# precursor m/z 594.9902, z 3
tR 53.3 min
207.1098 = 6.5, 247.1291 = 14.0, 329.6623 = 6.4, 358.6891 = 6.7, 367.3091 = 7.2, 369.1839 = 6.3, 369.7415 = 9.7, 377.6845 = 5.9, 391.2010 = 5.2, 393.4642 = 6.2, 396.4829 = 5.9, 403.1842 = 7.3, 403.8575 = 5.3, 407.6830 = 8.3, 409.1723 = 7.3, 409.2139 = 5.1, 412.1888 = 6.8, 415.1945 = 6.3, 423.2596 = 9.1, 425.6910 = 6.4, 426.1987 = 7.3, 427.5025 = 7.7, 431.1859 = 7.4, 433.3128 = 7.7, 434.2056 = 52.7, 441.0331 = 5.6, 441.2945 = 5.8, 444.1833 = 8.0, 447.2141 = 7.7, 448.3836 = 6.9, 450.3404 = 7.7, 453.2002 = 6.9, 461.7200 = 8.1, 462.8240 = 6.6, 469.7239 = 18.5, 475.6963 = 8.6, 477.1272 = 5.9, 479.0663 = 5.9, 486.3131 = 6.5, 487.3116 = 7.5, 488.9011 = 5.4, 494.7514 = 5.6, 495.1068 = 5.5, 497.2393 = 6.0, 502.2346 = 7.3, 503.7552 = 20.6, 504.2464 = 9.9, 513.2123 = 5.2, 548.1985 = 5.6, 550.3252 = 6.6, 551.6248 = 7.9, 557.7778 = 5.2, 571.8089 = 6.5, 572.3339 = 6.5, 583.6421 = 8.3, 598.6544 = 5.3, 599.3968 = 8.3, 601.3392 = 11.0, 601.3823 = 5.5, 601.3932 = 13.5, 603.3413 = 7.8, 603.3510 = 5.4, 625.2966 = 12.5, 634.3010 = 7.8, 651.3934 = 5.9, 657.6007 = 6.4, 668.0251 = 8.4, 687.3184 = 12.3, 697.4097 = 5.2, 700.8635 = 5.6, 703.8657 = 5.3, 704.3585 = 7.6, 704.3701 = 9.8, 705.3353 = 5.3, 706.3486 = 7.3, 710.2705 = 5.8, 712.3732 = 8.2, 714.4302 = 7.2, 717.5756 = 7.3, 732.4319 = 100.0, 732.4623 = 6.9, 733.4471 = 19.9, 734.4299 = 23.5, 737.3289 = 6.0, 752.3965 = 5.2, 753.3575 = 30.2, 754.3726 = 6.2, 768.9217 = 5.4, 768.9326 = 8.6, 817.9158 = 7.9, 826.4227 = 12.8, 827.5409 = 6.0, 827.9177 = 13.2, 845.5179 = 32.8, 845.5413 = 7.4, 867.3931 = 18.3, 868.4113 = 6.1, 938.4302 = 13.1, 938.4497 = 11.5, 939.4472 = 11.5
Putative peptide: SFKFDQNAIMKILDL
Estimated confidence: very strong
Could also be: none
Chemical formula: C82H131N19O23S
Precursor error: +5.7 ppm
Explained intensity: 38%
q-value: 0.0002
Organism: Mus musculus
Observed mass: 1781.949 Da
Assignments:
247.1291 → y2
601.3932 → y5
732.4319 → y6
845.5179 → y7
423.2596 → y7++
625.2966 → b5
753.3575 → b6
867.3931 → b7
434.2056 → b7++
938.4302 → b8
469.7239 → b8++
712.3732 → b12++
768.9217 → b13++
826.4227 → b14++
714.4302 → y6-H2O
425.6910 → b7-NH3++
703.8657 → b12-NH3++
817.9158 → b14-NH3++
207.1098 → a2
486.3131 → internal IMKI

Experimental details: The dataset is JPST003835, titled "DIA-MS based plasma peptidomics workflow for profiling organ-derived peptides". This one is from Mus musculus. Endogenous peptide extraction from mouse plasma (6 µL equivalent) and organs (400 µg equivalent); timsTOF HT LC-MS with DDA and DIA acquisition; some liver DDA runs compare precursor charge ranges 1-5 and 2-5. Sample details: material: cerebellum; extract: endogenous peptide extract. No protease step here; the peptides were measured undigested. Instrument for these spectra: timsTOF HT.